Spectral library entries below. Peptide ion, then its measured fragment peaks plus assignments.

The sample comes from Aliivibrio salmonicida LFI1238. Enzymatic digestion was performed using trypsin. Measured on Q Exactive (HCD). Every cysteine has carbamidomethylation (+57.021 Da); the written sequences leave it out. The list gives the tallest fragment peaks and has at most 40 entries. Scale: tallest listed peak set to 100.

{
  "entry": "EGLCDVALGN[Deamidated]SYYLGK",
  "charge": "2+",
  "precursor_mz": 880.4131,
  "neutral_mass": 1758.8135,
  "mz": [129.102, 130.086, 133.043, 136.076, 147.113, 169.061, 186.124, 187.071, 204.134, 254.150, 276.065, 282.145, 286.140, 299.171, 300.155, 317.218, 347.138, 351.166, 375.133, 389.148, 442.176, 446.171, 460.186, 466.193, 480.282, 557.202, 575.213, 628.277, 643.344, 656.271, 699.299, 727.308, 730.377, 745.317, 845.404, 902.425, 1015.510, 1086.546, 1185.618, 1300.642],
  "intensity": [32, 10, 46, 27, 20, 11, 14, 39, 69, 27, 72, 41, 14, 18, 18, 59, 11, 17, 34, 18, 17, 24, 13, 24, 46, 68, 14, 15, 19, 18, 10, 11, 56, 11, 31, 100, 50, 72, 17, 15],
  "label": ["y1-H2O", "y1-NH3", "Imm-C(cam)", "Imm-Y", "y1", "b2-H2O", "y2-H2O", "b2", "y2", "", "int(CD)", "b3-H2O", "int(DVA)", "", "b3", "y3", "", "", "int(CDV)", "int(LCD)", "b4-H2O", "int(GLCD)", "b4", "", "y4", "b5-H2O", "b5", "", "y5", "b6-H2O", "", "b7-H2O", "y6", "b7", "y7", "y8", "y9", "y10", "y11", "y12"]
}
Conf.: 99%

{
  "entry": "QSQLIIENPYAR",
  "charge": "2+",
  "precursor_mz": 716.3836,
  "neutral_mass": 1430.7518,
  "mz": [101.071, 120.081, 129.066, 129.102, 136.076, 143.118, 171.113, 175.119, 181.060, 197.128, 198.087, 199.071, 199.180, 216.098, 227.175, 233.128, 243.134, 246.156, 261.123, 270.181, 297.119, 299.134, 309.119, 327.129, 395.192, 412.218, 440.213, 489.245, 506.272, 525.302, 553.297, 603.288, 620.314, 731.345, 749.356, 817.443, 818.447, 862.440, 975.524, 1088.609],
  "intensity": [9, 2, 2, 2, 2, 2, 2, 9, 2, 1, 2, 2, 6, 2, 3, 2, 2, 3, 1, 4, 2, 1, 50, 100, 2, 20, 50, 4, 13, 3, 11, 2, 20, 2, 27, 1, 4, 60, 17, 2],
  "label": ["a1", "", "", "", "Imm-Y", "", "", "y1", "", "", "b2-H2O", "b2-NH3", "int(LI-CO)", "b2", "int(LI)", "int(PY-CO)", "int(IE)", "y2", "int(PY)", "", "", "", "", "b3-NH3", "", "", "b4-NH3", "y4-NH3", "y4", "", "b5-NH3", "y5-NH3", "y5", "y6-H2O", "y6", "", "", "y7", "y8", "y9"]
}
Conf.: 99%

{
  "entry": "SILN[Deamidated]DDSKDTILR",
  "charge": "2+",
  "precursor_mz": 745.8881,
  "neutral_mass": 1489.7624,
  "mz": [110.071, 120.081, 128.107, 129.102, 130.086, 136.076, 147.113, 159.076, 159.091, 170.092, 173.128, 175.119, 199.180, 201.123, 209.139, 237.134, 242.113, 288.203, 314.207, 344.144, 346.088, 416.747, 459.171, 474.261, 502.334, 531.775, 580.283, 580.780, 589.288, 617.361, 636.825, 637.324, 645.830, 832.487, 947.514, 1062.542, 1159.551, 1160.549, 1177.569, 1290.654],
  "intensity": [9, 4, 4, 17, 3, 4, 4, 4, 4, 3, 100, 19, 4, 60, 4, 3, 6, 6, 4, 6, 4, 5, 4, 6, 16, 17, 3, 4, 33, 14, 4, 4, 33, 13, 11, 8, 3, 4, 27, 13],
  "label": ["", "", "", "", "", "", "", "", "", "", "a2", "y1", "", "b2", "", "", "", "y2", "b3", "int(LN[Deamidated]D)", "int(N[Deamidated]DD)", "y7^2+", "int(LN[Deamidated]DD)", "y8^2+", "y4", "y9^2+", "y10-H2O^2+", "y10-NH3^2+", "y10^2+", "y5", "y11-H2O^2+", "y11-H2O^2+ isotope", "y11^2+", "y7", "y8", "y9", "y10-H2O", "y10-NH3", "y10", "y11"]
}
Conf.: 99%

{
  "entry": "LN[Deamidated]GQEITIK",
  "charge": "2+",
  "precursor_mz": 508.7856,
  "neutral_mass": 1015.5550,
  "mz": [72.081, 74.061, 84.045, 84.081, 86.097, 88.040, 92.175, 101.071, 102.055, 110.072, 120.081, 129.102, 130.086, 136.076, 147.113, 157.097, 157.134, 159.077, 169.134, 175.119, 183.113, 183.149, 186.087, 187.144, 197.129, 201.123, 214.155, 215.139, 229.118, 243.134, 244.165, 260.197, 285.156, 315.130, 361.244, 430.156, 474.329, 603.371, 788.452, 903.477],
  "intensity": [8, 2, 4, 8, 100, 3, 2, 9, 3, 6, 6, 12, 5, 6, 12, 2, 4, 3, 3, 3, 10, 2, 3, 2, 3, 15, 5, 4, 11, 2, 4, 3, 2, 3, 7, 2, 2, 3, 5, 2],
  "label": ["", "Imm-T", "Imm-E-H2O", "Imm-K-NH3", "Imm-L/I", "", "", "Imm-Q", "Imm-E", "", "", "y1-H2O", "y1-NH3", "", "y1", "", "", "", "", "", "", "", "int(GQ)", "int(IT-CO)", "int(IT-H2O)", "a2", "", "int(IT)", "b2", "int(EI)", "", "y2", "", "int(GQE)", "y3", "int(N[Deamidated]GQE)", "y4", "y5", "y7", "y8"]
}
Conf.: 99%